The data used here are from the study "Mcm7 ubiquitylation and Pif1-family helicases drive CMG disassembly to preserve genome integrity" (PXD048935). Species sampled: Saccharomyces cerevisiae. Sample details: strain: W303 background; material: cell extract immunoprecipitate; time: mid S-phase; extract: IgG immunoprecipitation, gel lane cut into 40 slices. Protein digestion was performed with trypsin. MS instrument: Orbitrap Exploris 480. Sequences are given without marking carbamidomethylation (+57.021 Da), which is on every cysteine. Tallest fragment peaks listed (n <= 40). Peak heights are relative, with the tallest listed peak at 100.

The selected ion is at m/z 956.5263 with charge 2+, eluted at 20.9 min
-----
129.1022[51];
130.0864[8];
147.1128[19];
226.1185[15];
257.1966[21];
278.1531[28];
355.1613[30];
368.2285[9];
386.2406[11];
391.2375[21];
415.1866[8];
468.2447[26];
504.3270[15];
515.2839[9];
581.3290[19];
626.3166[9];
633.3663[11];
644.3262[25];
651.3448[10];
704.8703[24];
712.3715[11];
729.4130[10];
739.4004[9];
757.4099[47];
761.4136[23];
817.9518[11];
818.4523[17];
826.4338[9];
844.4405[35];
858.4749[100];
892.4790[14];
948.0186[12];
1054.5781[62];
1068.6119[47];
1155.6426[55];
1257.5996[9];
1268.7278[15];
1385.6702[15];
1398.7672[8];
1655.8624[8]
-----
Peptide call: KKEEEISPIPQELLMK, 99%
PTMs: none | Elemental formula: C85H146N20O27S | Cleavages seen: 13 of 15 | Precursor neutral mass: 1911.038 Da | Stretches of unproven order: P8-I9, P10-Q11
Ion assignments:
- 858.47: y7
- 1054.58: b9
- 1155.64: y10
- 129.10: y1-H2O
- 757.41: b6
- 1068.61: y9
- 844.44: b7
- 355.16: internal-PQE
- 278.15: y2
- 468.24: internal-IPQE
- 644.33: b5
- 704.87: b12^2
- 257.20: b2
- 391.24: y3
- 147.11: y1
- 581.33: internal-PQELL
- 818.45: b14^2+i
- 1268.73: y11
- 226.12: internal-PQ
- 892.48: y15^2
- 948.02: precursor-NH3^2
- 817.95: b14^2
- 633.37: y5
- 712.37: internal-PQELLM
- 386.24: b3
- 729.41: a6
- 515.28: b4
- 739.40: b6-H2O
- 368.23: b3-H2O
- 826.43: b7-H2O
- 626.32: b5-H2O
- 1655.86: y14
- 130.09: y1-NH3